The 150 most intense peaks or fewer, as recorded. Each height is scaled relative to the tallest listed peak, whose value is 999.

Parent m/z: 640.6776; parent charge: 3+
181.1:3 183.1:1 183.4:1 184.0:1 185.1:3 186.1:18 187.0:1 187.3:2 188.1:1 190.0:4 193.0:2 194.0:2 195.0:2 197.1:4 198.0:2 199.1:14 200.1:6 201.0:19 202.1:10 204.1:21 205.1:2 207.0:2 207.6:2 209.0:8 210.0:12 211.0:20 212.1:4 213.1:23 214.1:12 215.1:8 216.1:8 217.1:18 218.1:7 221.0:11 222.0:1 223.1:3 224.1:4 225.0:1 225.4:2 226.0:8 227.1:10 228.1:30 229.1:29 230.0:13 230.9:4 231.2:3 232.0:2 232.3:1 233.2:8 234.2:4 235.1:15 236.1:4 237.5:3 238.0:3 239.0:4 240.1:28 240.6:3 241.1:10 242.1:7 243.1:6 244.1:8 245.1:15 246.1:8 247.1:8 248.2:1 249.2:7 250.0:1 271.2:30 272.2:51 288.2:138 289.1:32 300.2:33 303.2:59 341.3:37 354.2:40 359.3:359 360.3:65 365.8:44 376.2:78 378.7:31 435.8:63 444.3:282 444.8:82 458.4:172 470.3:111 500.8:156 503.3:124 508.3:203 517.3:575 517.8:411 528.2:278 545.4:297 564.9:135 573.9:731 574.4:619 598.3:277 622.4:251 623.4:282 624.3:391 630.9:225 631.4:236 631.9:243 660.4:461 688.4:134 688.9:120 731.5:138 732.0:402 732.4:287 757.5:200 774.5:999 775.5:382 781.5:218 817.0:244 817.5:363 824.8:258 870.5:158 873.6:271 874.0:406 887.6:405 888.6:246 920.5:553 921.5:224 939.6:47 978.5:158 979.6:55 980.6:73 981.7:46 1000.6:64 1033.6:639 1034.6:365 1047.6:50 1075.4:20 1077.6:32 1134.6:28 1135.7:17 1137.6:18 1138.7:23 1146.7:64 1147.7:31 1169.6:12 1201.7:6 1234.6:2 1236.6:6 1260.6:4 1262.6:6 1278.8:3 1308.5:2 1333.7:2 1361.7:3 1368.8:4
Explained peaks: 288.2 y2 +LR, 359.3 y3 +A, 458.4 y4 +V, 545.4 y5 +S, 660.4 y6 +D, 774.5 y7 +N, 887.6 y8 +I, 444.3 y8²⁺, 1000.6 y9 +L, 500.8 y9²⁺, 920.5 b8, 1033.6 b9 +L, 517.3 b9²⁺, 1146.7 b10 +I, 573.9 b10²⁺, 630.9 b11²⁺ +N, 732.0 b13²⁺ +DS, 781.5 b14²⁺ +V, 817.0 b15²⁺ +A, 873.6 b16²⁺ +L, 271.2 y2-NH3, 341.3 y3-H2O, 757.5 y7-NH3, 870.5 y8-NH3, 508.3 b9-H2O²⁺, 564.9 b10-H2O²⁺, 688.4 b12²⁺ or b6-H2O, 360.3 y3+i, 775.5 y7+i, 888.6 y8+i, 921.5 b8+i, 1034.6 b9+i, 1147.7 b10+i
Sequence: SIARDYDVLINDSVALR
ID confidence: 99%
Other candidates: -
Formula: C83H138N24O28
Monoisotopic mass: 1919.0112 Da
Error: -0.1 ppm
Explained intensity: 60%
Taxon: Acidithiobacillus caldus
Observed mass: 1919.011 Da
Residues the ladder does not order: S1-V8

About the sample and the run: Origin (species): Acidithiobacillus caldus. The sample was digested using trypsin. Acquisition instrument: LTQ Orbitrap Elite. Expect fragment mass errors of up to 0.5 m/z.